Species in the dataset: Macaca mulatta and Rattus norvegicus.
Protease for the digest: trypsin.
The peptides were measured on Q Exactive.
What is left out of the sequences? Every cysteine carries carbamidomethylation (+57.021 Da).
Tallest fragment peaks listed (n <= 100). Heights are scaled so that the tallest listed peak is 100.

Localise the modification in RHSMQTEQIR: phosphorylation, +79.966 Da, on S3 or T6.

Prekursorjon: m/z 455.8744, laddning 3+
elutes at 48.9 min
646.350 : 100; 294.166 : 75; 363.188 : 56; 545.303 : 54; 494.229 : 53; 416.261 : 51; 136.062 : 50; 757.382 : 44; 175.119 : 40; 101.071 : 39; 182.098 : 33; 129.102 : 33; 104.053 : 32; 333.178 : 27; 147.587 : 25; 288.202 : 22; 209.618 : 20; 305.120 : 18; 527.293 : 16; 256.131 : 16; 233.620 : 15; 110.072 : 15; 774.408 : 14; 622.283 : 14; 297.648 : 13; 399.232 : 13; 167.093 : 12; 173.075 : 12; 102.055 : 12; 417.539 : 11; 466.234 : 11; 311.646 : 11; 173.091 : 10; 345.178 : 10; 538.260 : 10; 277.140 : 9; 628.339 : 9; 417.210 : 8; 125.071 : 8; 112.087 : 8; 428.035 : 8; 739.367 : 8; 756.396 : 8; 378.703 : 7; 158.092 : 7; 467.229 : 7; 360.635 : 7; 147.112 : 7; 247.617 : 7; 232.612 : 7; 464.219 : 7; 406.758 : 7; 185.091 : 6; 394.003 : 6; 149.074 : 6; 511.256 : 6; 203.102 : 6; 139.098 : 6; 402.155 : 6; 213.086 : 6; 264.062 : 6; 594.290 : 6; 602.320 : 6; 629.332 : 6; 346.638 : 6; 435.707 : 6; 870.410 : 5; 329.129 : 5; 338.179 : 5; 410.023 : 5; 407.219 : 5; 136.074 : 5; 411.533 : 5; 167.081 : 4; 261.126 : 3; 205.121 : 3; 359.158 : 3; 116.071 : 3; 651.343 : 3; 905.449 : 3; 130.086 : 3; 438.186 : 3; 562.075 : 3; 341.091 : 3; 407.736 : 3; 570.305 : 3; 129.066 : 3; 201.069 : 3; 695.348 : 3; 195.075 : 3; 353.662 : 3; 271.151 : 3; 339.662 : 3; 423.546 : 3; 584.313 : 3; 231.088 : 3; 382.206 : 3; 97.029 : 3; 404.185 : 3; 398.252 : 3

It sits on S3: RHS(+79.97)MQTEQIR. Putting the modification on S3 matches b5(2+) at 360.635, y5 at 646.350 and y6 at 774.408; putting it on T6 does not.

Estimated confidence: very high, 99%
Identified fragments:
101.071  immonium Q
102.055  immonium E
104.053  immonium M
110.072  immonium H
112.087  immonium R-17
147.587  b2(2+)
158.092  y1-17
175.119  y1
182.098  b3-98(2+)
231.088  b3(2+)
247.617  b4-98(2+)
277.140  b2-17
288.202  y2
294.166  b2
311.646  b5-98(2+)
359.158  int. QTE
360.635  b5(2+)
363.188  b3-98
378.703  y6-18(2+)
398.252  y3-18
399.232  y3-17
402.155  b6-18(2+)
416.261  y3
494.229  b4-98
527.293  y4-18
545.303  y4
622.283  b5-98
628.339  y5-18
646.350  y5
756.396  y6-18
757.382  y6-17
774.408  y6
905.449  y7